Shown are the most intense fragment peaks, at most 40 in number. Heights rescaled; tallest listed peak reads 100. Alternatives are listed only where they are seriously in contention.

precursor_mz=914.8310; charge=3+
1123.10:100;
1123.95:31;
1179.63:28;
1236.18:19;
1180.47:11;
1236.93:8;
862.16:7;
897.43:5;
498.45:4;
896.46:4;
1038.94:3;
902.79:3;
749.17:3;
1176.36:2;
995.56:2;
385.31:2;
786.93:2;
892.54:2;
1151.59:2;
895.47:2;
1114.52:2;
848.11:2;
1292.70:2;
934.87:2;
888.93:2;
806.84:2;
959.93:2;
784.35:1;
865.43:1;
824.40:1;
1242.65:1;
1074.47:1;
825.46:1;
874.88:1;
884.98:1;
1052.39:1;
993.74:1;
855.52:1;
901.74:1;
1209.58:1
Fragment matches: b4 385.31; b5 498.45; y20(3+) 749.17; y21(3+) 786.93; y17(2+) 995.56; y20(2+) 1123.10; y21(2+) 1179.63; y22(2+) 1236.18
Top hit: SAIILPASALEQ(deam)FHETVGEFVELLK (confidence 0.70)

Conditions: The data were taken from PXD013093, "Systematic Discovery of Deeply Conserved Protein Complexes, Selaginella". The sample originates from Selaginella moellendorffii. Sample conditions: run type: fraction series; material: green tissue; extract: native protein extract, size exclusion chromatography; fraction: SEC fraction 26. Protein cleavage by trypsin. Spectra from Orbitrap Fusion Lumos. Expect fragment mass errors of up to 0.5 m/z.